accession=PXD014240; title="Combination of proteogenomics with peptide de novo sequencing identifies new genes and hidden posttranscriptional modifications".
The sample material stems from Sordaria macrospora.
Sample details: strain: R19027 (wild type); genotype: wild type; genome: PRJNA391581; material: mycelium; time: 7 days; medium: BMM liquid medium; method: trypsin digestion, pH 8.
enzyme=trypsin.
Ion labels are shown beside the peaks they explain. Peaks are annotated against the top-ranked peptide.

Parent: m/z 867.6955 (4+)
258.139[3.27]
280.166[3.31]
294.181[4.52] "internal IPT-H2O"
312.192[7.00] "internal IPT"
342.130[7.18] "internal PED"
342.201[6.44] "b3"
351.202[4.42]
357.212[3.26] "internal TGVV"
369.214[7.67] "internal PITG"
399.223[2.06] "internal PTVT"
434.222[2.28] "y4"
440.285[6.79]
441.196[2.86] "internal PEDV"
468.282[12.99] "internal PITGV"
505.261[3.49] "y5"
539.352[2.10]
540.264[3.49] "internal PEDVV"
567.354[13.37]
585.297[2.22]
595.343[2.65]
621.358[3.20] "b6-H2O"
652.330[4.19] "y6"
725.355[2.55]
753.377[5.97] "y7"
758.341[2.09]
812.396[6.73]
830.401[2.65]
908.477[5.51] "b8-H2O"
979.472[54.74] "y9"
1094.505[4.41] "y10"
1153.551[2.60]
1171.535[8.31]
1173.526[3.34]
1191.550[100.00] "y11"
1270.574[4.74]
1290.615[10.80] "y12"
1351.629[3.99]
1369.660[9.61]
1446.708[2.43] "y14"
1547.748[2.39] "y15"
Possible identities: {"DIIPTVTWGTSPEDVVPITGVVPDPETFATEGK": "90%"}
PTMs: none
Elemental formula: C157H243N35O53
Theoretical neutral mass: 3466.7395 Da
Intensity explained: 75%
Bonds covered: 11 of 32